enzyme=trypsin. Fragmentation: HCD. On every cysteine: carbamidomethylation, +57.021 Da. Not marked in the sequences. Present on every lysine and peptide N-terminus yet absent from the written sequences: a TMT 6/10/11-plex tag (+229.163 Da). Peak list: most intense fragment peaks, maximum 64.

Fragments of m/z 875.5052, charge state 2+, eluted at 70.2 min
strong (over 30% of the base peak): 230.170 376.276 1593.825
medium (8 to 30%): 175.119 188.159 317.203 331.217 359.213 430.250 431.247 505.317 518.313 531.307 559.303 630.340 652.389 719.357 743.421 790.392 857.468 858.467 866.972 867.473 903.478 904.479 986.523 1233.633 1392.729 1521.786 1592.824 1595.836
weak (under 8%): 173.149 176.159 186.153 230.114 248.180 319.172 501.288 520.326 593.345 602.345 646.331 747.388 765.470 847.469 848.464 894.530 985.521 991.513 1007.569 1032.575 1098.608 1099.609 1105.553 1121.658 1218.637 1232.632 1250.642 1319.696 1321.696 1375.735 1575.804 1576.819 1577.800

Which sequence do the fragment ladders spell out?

The precursor m/z of 875.5052 at charge 2+ translates to a neutral mass of 1748.996 Da.

y series, read from the C-terminus, starting from water plus a proton (19.018):
y1 376.276: +357.258 = K(+229.16)
y2 505.317: +129.041 = E
y3 652.389: +147.072 = F
y4 765.470: +113.081 = L/I
y6 1007.569: +242.099 = a mass that would fit N + Q
Beyond the last y ion, up to the whole peptide (MH+): 742.43 = an unassigned stretch

b series (read from the N-terminus; start 1.007, a proton):
b1 317.203: +316.196 = S with the terminal +229.16
b2 431.247: +114.044 = N
b3 559.303: +128.056 = Q
b4 630.340: +71.037 = A
b5 743.421: +113.081 = L/I
b6 857.468: +114.047 = N
b7 985.521: +128.053 = Q
b8 1098.608: +113.087 = L/I
Gap from the last b ion to MH+ - H2O: 633.38 = an unassigned stretch

SNQALNQLFEK, calculated mass 1748.983 Da, is the peptide that was matched. Caveat: nothing in these steps tells L from I.

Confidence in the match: fairly high
Identified fragments: 230.170: cleaved tag; 376.276: y1; 630.340: b4; 559.303: b3; 652.389: y3; 431.247: b2; 857.468: b6; 505.317: y2; 317.203: b1; 531.307: a3; 743.421: b5; 602.345: a4; 1007.569: y6; 1099.609: b8 isotope; 985.521: b7; 765.470: y4; 1098.608: b8